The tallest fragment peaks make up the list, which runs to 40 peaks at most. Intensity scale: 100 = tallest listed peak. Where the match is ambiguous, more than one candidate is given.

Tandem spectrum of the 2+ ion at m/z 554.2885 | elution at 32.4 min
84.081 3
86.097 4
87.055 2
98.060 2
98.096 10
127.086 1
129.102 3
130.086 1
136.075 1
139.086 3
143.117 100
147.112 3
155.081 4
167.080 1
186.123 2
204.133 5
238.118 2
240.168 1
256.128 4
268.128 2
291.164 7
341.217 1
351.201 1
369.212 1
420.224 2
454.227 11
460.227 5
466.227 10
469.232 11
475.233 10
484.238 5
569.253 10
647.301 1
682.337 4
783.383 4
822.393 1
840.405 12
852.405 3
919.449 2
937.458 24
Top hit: (cam)-LPGTIDYSGK
Assignment confidence: good, 90%
Mods: carbamidomethylation on the N-terminus
Chemical formula: C49H78N12O17
Precursor error: +1.5 ppm
Neutral mass: 1106.562 Da
Peak assignments: 147.112 y1+, 204.133 y2+, 291.164 y3+, 454.227 y4+, 569.253 y5+, 682.337 y6+, 783.383 y7+, 840.405 y8+, 937.458 y9+, 469.232 y9++, 129.102 y1-H2O+, 130.086 y1-NH3+, 186.123 y2-H2O+, 822.393 y8-H2O+, 919.449 y9-H2O+, 460.227 y9-H2O++, 143.117 a1+, 240.168 a2+, 127.086 int. PG-CO, 155.081 int. PG, 238.118 int. PGT-H2O, 256.128 int. PGT, 369.212 int. PGTI, 484.238 int. PGTID, 647.301 int. PGTIDY, 84.081 immonium K-NH3, 86.097 immonium L/I, 136.075 immonium Y

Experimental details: The sample was prepared from Phaeodactylum tricornutum. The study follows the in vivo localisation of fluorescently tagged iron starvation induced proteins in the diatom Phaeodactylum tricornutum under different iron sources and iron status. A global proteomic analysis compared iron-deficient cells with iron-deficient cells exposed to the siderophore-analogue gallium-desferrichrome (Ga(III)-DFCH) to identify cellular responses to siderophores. The sample: material: cells. Digest: trypsin. Which instrument? Q Exactive Plus.